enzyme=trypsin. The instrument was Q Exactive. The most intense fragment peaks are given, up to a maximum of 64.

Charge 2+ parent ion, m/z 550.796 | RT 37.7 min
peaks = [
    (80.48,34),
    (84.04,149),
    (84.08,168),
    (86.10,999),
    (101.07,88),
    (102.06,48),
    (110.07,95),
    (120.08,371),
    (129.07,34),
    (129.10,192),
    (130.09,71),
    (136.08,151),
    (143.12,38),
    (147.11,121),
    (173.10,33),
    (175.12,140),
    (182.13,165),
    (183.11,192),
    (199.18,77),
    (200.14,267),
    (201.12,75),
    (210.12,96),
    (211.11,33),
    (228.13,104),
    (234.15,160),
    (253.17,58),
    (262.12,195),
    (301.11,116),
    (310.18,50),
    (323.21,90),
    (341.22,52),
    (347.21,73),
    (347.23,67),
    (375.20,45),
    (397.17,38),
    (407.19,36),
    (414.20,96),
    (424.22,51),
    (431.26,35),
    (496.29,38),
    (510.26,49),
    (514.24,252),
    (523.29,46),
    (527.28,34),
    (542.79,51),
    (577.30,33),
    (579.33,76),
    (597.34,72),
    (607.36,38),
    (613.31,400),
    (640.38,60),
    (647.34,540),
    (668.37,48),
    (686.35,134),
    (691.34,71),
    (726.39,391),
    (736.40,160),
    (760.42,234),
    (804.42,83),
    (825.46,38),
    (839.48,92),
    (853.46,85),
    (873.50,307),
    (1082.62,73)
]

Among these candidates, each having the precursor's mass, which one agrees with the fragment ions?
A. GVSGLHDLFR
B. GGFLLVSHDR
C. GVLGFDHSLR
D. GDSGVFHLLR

Option B. Number of matched b and y ions: 1 for A, 7 for B, 2 for C and 2 for D.

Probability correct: 0.99
Matched peaks:
86.10 L/I immonium
110.07 H immonium
120.08 F immonium
175.12 y1
262.12 b3
375.20 b4
514.24 y4
613.31 y5
726.39 y6
839.48 y7
Likely interfering peptide: QVLIGNEISK/2 at m/z 550.82, with y1 147.11, b2 228.13, y2 234.15, b3 341.22, y3 347.23, y6 647.34, y7 760.42, y8 873.50